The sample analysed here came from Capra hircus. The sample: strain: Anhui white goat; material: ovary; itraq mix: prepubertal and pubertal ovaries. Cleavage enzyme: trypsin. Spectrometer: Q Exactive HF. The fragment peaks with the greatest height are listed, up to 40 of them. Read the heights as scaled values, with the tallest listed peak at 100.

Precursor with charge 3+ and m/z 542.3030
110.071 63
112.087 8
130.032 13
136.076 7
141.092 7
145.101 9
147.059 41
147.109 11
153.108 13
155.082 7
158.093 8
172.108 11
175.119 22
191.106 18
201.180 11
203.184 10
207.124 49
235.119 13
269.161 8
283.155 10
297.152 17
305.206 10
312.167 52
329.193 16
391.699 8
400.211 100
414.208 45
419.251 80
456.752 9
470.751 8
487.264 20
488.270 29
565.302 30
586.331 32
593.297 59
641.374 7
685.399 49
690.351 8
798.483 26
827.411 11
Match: [iTRAQ8plex]-NC[Propionamide]PHIVVGTPGR 0.90
PTMs: an iTRAQ 8-plex tag on the N-terminus and propionamide on C2; Monoisotopic mass: 1623.8822 Da; Precursor error: +3.1 ppm; Explained intensity: 63%; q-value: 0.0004; Neutral mass: 1623.887 Da; Order taken from the database: G8-T9, P10-G11
Interpreted peaks: immonium H (110.071); immonium R-17 (112.087); int PG (155.082); y1-17 (158.093); y1 (175.119); int PH-28 (207.124); int PH (235.119); y3-17 (312.167); y3 (329.193); b4(2+) (414.208); b1 (419.251); b5(2+) (470.751); y5 (487.264); a2 (565.302); y6 (586.331); b2 (593.297); y7 (685.399); b3 (690.351); y8 (798.483); b4 (827.411)